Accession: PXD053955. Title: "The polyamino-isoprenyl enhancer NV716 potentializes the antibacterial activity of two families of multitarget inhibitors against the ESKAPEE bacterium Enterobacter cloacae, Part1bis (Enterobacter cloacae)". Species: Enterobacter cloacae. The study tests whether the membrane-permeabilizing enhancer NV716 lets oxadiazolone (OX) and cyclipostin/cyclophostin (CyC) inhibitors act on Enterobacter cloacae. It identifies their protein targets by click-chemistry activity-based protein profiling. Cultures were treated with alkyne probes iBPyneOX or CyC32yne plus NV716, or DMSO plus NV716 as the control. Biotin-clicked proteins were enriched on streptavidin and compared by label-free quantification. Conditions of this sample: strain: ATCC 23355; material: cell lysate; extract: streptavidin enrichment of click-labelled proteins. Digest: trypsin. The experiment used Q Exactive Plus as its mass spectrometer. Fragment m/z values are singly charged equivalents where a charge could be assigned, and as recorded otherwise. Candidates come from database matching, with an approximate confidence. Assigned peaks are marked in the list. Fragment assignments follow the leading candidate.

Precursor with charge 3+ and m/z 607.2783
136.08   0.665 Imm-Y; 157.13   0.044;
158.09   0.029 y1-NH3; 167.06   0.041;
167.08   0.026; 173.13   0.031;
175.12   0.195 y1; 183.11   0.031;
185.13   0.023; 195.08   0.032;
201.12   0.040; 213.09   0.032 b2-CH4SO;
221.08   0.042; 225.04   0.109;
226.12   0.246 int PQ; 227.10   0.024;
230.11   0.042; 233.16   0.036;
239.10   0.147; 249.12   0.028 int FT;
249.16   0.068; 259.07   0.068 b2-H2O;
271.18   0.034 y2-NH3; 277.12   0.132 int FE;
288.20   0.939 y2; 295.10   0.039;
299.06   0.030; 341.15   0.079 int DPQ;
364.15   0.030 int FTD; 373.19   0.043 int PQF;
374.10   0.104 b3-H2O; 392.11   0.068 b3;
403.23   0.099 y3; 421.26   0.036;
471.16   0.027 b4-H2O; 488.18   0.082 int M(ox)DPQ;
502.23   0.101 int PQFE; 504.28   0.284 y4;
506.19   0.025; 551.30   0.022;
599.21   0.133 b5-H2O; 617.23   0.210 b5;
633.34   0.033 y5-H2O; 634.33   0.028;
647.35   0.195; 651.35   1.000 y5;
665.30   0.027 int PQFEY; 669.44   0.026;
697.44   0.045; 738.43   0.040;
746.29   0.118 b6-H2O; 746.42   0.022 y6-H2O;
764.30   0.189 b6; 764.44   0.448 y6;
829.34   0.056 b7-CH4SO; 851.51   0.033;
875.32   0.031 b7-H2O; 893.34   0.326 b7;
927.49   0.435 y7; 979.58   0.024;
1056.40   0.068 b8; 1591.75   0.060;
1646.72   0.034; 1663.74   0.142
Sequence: EM(ox)DPQFEYLFTDLR - almost certain, 99%
PTMs: oxidation on M2; Elemental formula: C82H118N18O27S; Error: -0.2 ppm; Matched intensity: 81%; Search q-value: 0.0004; Measured neutral mass: 1818.813 Da